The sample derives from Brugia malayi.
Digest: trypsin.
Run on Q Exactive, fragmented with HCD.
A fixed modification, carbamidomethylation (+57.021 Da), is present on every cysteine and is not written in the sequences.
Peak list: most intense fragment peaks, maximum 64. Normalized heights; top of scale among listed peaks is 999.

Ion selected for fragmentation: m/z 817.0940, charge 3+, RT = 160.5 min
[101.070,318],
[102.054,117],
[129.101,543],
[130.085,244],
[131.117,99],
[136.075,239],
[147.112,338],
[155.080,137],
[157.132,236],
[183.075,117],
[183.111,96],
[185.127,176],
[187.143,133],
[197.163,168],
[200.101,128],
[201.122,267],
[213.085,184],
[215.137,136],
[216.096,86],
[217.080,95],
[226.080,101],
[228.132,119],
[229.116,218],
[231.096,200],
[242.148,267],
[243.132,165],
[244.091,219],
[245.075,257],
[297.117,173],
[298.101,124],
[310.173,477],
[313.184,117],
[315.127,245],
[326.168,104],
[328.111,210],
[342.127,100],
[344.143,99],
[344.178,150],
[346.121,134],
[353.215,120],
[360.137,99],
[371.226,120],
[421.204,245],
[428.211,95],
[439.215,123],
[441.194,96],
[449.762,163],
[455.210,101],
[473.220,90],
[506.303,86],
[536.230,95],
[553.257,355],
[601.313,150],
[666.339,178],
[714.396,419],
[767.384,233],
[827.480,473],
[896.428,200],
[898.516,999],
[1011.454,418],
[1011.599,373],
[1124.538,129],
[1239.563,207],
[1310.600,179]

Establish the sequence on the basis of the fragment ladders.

The precursor's neutral mass is 2448.260 Da, given m/z 817.0940 and charge 3+.

Start at 19.018 (water plus a proton) and follow the y series from the C-terminus:
y1 147.112: +128.094 = K
y2 310.173: +163.061 = Y
y3 439.215: +129.042 = E
y4 553.257: +114.042 = N
y5 666.339: +113.082 = L/I
y6 767.384: +101.045 = T
y7 896.428: +129.044 = E
y8 1011.454: +115.026 = D
y9 1124.538: +113.084 = L/I
y10 1239.563: +115.025 = D
y11 1310.600: +71.037 = A
Remainder from the last y ion to MH+: 1138.67 = a gap, left open

b ions: N-terminus first, starting mass one proton (1.007):
b(n) 371.226: +370.219 = a gap, left open
b(n) 601.313: +230.087 = possibly E + T (order not shown)
b(n) 714.396: +113.083 = L/I
b(n) 827.480: +113.084 = L/I
b(n) 898.516: +71.036 = A
b(n) 1011.599: +113.083 = L/I

Given the precursor mass, the b ion at 1011.599 and the y ion at 1310.600 break bonds that are 128.08 apart: Q

That gives [370.219 Da][230.087 Da]LLALQADLDETLNEYK; these steps do not settle the rest. Any L could be I.

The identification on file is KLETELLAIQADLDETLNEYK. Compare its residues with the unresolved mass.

370.219 Da is KLE, whose residues add up to 370.222.
230.087 Da is TE, whose residues add up to 230.090.
Its calculated mass is 2448.264 Da, and the precursor gives 2448.260.

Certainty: 99%
Explained peaks:
| m/z | ion |
|---|---|
| 147.112 | y1 |
| 310.173 | y2 |
| 439.215 | y3 |
| 553.257 | y4 |
| 666.339 | y5 |
| 767.384 | y6 |
| 896.428 | y7 |
| 1011.454 | y8 |
| 1124.538 | y9 |
| 1239.563 | y10 |
| 1310.600 | y11 |
| 371.226 | b3 |
| 601.313 | b5 |
| 714.396 | b6 |
| 827.480 | b7 |
| 898.516 | b8 |
| 449.762 | b8²⁺ |
| 1011.599 | b9 |
| 506.303 | b9²⁺ |
| 129.101 | y1-H2O |
| 130.085 | y1-NH3 |
| 421.204 | y3-H2O |
| 536.230 | y4-NH3 |
| 353.215 | b3-H2O |
| 157.132 | LA-CO internal |
| 185.127 | LA internal |
| 187.143 | TL-CO internal |
| 200.101 | QA internal |
| 201.122 | DL-CO internal |
| 213.085 | ET-H2O internal |
| 215.137 | TL internal |
| 216.096 | NE-CO internal |
| 217.080 | DE-CO internal |
| 226.080 | NE-H2O internal |
| 228.132 | LN internal |
| 229.116 | DL internal |
| 231.096 | ET internal |
| 242.148 | IQ internal |
| 243.132 | LE internal |
| 244.091 | NE internal |
| 245.075 | DE internal |
| 313.184 | AIQ internal |
| 315.127 | QAD internal |
| 326.168 | LET-H2O internal |
| 328.111 | DET-H2O internal |
| 342.127 | ETE-H2O internal |
| 344.143 | DLD internal |
| 344.178 | LET internal |
| 346.121 | DET internal |
| 360.137 | ETE internal |
| 428.211 | IQAD internal |
| 473.220 | LETE internal |
| 101.070 | Imm-Q |
| 102.054 | Imm-E |
| 136.075 | Imm-Y |